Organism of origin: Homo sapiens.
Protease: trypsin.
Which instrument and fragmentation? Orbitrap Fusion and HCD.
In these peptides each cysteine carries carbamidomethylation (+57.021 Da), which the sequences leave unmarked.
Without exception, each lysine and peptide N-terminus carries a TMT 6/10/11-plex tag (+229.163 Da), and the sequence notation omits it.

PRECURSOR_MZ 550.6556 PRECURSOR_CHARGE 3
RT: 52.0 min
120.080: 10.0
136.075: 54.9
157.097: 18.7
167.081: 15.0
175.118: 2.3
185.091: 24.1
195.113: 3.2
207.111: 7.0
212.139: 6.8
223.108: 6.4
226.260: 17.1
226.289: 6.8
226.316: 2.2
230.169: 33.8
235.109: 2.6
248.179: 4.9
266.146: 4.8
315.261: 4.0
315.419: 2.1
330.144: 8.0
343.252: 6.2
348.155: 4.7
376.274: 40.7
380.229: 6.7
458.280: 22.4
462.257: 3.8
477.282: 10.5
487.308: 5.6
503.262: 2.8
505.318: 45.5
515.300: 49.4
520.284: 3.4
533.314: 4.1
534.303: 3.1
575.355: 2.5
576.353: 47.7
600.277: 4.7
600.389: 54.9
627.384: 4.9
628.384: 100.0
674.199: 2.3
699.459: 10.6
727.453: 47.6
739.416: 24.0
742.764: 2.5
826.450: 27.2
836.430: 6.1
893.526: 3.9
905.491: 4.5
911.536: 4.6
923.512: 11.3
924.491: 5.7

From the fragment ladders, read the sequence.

Precursor m/z 550.6556, charge 3+, neutral mass 1648.945 Da.

The y series is read from the C-terminus and starts from water plus a proton (19.018):
y1 376.274: +357.256 = K(+229.16)
y2 505.318: +129.044 = E
y3 576.353: +71.035 = A
y4 739.416: +163.063 = Y
y5 826.450: +87.034 = S
Spacing between the final y ion and MH+: 823.50 = an unassigned stretch

From the N-terminus, the b series, with one proton (1.007) as its origin:
b1 343.252: +342.245 = L/I with the terminal +229.16
b2 458.280: +115.028 = D
b3 515.300: +57.020 = G
b4 628.384: +113.084 = L/I
b5 727.453: +99.069 = V
b7 911.536: +184.083 = a mass that would fit P + S

b 727.453 plus y 826.450 differs from the neutral mass plus two protons by 97.06 = P

LDGLVPSYAEK is the matched peptide, and its calculated mass is 1648.944 Da. The ladders do not distinguish L from I.

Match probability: 0.99
Peak assignments: 628.384 [b4] | 600.389 [a4] | 136.075 [Y immonium] | 515.300 [b3] | 576.353 [y3] | 727.453 [b5] | 505.318 [y2] | 376.274 [y1] | 230.169 [tag ion] | 826.450 [y5] | 185.091 [int PS] | 739.416 [y4] | 458.280 [b2] | 157.097 [int PS-CO] | 167.081 [int PS-H2O] | 699.459 [a5] | 330.144 [int PSY-H2O] | 207.111 [int YA-CO] | 343.252 [b1] | 487.308 [a3] | 348.155 [int PSY] | 911.536 [b7] | 905.491 [y6-H2O] | 315.261 [a1] | 893.526 [b7-H2O] | 462.257 [y6^2] | 235.109 [int YA]